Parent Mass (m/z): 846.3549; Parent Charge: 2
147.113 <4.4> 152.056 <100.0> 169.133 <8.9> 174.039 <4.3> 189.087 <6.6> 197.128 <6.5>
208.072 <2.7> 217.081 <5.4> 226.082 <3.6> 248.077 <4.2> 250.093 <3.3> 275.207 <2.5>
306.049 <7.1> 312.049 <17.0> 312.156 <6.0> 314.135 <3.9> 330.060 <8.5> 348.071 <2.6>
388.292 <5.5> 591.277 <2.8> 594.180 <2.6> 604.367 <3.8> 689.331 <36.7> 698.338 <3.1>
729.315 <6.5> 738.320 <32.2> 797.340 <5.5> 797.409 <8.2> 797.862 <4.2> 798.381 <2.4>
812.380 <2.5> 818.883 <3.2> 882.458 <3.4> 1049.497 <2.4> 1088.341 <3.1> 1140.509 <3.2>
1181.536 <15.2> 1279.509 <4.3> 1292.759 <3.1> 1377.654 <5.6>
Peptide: SEPVDS[+79.9663]DYDTDLKK
Confidence: 0.99
PTMs: phosphorylation on S6 | Chemical formula: C68H107N16O32P | Matched intensity: 46% | Backbone bonds with an ion: 8 of 13 | Neutral mass: 1690.695 Da | Stretches of unproven order: S1-E2, D5-D7, Y8-D9, T10-D11
Fragment annotation:
689.331 y12-98(2+)
738.320 y12(2+)
1181.536 y10-98
169.133 int. PV-28
189.087 a2
197.128 int. PV
729.315 y12-18(2+)
312.156 int. PVD
1377.654 y12-98
388.292 y3
217.081 b2
147.113 y1
1279.509 y10
314.135 b3
604.367 y5
882.458 y7
1088.341 b9
594.180 int. PVDS[+79.9663]D
275.207 y2

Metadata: The study's record names Saccharomyces cerevisiae and Homo sapiens. Experimental condition: extract: phosphopeptides (Fe(III)-IMAC enrichment). Instrument = Orbitrap Fusion Lumos.